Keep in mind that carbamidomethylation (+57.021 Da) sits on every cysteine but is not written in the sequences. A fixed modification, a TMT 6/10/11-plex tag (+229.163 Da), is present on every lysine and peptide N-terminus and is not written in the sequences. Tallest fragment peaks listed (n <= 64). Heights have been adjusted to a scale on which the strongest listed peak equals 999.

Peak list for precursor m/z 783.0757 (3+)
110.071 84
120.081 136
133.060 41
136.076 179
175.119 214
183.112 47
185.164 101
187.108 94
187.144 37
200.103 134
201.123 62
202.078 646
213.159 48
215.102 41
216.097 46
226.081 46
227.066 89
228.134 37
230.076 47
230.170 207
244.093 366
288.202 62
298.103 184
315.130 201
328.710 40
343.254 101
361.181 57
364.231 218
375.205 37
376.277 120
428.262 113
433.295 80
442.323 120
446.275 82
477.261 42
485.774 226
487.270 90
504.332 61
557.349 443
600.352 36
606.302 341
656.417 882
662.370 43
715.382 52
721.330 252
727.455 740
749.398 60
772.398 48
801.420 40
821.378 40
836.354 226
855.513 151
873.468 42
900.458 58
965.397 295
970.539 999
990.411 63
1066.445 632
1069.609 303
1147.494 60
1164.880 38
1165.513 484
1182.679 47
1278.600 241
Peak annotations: 175.119 y1; 288.202 y2; 446.275 y4; 606.302 y5; 721.330 y6; 836.354 y7; 965.397 y8; 1066.445 y9; 1165.513 y10; 1278.600 y11; 343.254 b1; 442.323 b2; 557.349 b3; 656.417 b4; 727.455 b5; 855.513 b6; 970.539 b7; 1069.609 b8; 428.262 y4-H2O; 1147.494 y10-H2O; 183.112 internal-VT-H2O; 185.164 internal-VI-CO; 187.108 internal-VD-CO; 200.103 internal-AQ; 201.123 internal-VT; 213.159 internal-VI; 215.102 internal-VD; 216.097 internal-QD-CO; 244.093 internal-QD; 315.130 internal-AQD; 230.170 cleaved tag
Peptide candidates:
- LVDVAQDVIVTEDDCGTLR (0.90)
Error: +4.8 ppm | Intensity explained: 73% | Cleavages seen: 17 of 18 | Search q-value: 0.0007 | Observed mass: 2346.205 Da | Residues whose order the peaks leave open: G16-T17

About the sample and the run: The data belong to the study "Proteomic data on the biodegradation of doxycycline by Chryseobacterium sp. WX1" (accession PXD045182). Sampled organism(s): Chryseobacterium sp. P567. Sample details: strain: WX1; material: cells; time: 24 h; medium: doxycycline degradation medium. Protein cleavage by trypsin. The spectra come from Orbitrap Exploris 480, and fragmentation was by HCD.